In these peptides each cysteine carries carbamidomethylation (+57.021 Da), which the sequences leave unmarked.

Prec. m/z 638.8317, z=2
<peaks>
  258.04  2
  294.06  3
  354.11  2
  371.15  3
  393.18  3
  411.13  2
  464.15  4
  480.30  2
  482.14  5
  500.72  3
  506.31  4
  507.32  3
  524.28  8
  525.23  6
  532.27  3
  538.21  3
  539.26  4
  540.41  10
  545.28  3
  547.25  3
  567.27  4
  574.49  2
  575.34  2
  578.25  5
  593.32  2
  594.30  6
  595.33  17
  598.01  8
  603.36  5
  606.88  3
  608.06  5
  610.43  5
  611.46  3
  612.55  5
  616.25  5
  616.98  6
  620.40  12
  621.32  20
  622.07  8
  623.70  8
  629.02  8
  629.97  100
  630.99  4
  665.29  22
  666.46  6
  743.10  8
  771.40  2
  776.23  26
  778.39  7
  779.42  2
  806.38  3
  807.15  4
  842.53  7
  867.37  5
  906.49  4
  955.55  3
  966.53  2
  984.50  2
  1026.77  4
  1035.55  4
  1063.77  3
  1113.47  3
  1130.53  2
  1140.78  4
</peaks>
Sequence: QLEQLSNAVM[+15.9949]K
Chance of being right: 0.99
Formula: C53H93N15O19S | Precursor error: -0.3 ppm | Bonds covered: 8 of 10 | From protein: Phosphoglucomutase (HNR31_001492, A0A7W0BZR6) | Residues: 560-570 | Precursor neutral mass: 1275.649 Da
Fragment annotation:
294.06	y2
354.11	b3-17
371.15	b3
393.18	y3
464.15	y4
482.14	b4-17
578.25	y5
594.30	b5-18
595.33	b5-17
629.97	p-18(2+)
665.29	y6
666.46	y6 13C
778.39	y7
779.42	y7 13C
867.37	b8-17
906.49	y8
966.53	b9-17
1035.55	y9
1113.47	b10-17

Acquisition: This one is from Thermaerobacillus caldiproteolyticus. Sample details: strain: 1A02591; material: culture supernatant (secretome); medium: casein medium (0.3% casein, 0.2% yeast extract, artificial seawater, pH 7.5); time: 12 h growth at 55°C; extract: TCA/acetone precipitated proteins, trypsin digest; genome: JAEILW000000000. The protease used was trypsin. Note that the data were acquired on LTQ Orbitrap Elite with CID fragmentation. Fragment masses are of low resolution, good to about 0.5 m/z.